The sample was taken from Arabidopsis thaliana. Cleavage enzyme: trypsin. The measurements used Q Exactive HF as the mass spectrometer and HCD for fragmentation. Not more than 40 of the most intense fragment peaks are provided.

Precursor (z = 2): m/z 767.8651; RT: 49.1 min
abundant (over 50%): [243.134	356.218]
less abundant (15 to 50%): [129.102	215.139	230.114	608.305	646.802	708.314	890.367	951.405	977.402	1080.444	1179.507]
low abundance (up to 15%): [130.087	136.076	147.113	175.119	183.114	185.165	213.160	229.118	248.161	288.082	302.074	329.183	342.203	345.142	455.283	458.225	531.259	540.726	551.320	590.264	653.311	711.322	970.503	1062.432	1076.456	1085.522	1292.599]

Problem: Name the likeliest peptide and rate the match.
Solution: LEIVEGADHC[+57.0215]YTK
Probability correct: 0.99

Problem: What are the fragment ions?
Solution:
147.113  y1
248.161  y2
708.314  y5
951.405  y8
1080.444  y9
540.726  y9(2+)
1179.507  y10
590.264  y10(2+)
1292.599  y11
646.802  y11(2+)
711.322  y12(2+)
243.134  b2
356.218  b3
455.283  b4
129.102  y1-H2O
130.087  y1-NH3
1062.432  y9-H2O
215.139  a2
185.165  int IV-CO
213.160  int IV
229.118  int VE
342.203  int EIV
136.076  imm Y
Likely interfering peptide: DDGYDFSKPYSNK, charge 2, m/z 768.34; its peaks: b3 288.082, y5 608.305, y8 970.503, y9 1085.522